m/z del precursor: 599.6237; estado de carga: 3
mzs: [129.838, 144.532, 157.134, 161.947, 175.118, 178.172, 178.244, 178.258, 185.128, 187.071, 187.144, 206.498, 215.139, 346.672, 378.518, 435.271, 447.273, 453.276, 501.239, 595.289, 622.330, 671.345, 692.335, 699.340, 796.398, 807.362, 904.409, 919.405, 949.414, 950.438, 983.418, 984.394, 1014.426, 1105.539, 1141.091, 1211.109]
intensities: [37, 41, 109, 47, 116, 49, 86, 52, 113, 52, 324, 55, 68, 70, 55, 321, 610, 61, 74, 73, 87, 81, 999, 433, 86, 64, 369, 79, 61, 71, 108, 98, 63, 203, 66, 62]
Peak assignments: 175.118 [y1] | 595.289 [y5] | 692.335 [y6] | 346.672 [y6++] | 807.362 [y7] | 904.409 [y8] | 501.239 [y9++] | 699.340 [b7] | 796.398 [b8] | 1105.539 [b11] | 671.345 [a7]
Best candidate: SSAARPEPPPDPAGYER [strong]
Modified residues: none; Elemental formula: C77H117N23O27; Theoretical neutral mass: 1795.8489 Da; Error: +0.2 ppm; Bond coverage: 7 of 16; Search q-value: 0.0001; From protein: Epidermal growth factor receptor kinase substrate 8-like protein 1 isoform X1 (LOC113496029, A0A7E5VRH4); Position in protein: 468-484; Order not shown by the fragments: S1-E7, A13-E16

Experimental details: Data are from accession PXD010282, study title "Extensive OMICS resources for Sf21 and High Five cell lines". The study's record names Spodoptera frugiperda and Trichoplusia ni. Recorded for this sample: strain: High Five; material: cells; extract: tryptic peptides, high pH reversed-phase prefractionated; method: MaxQuant Andromeda peak list, HCD FTMS. Digestion was done with trypsin. Where isotope peaks gave a fragment's charge, it was converted to its singly charged m/z.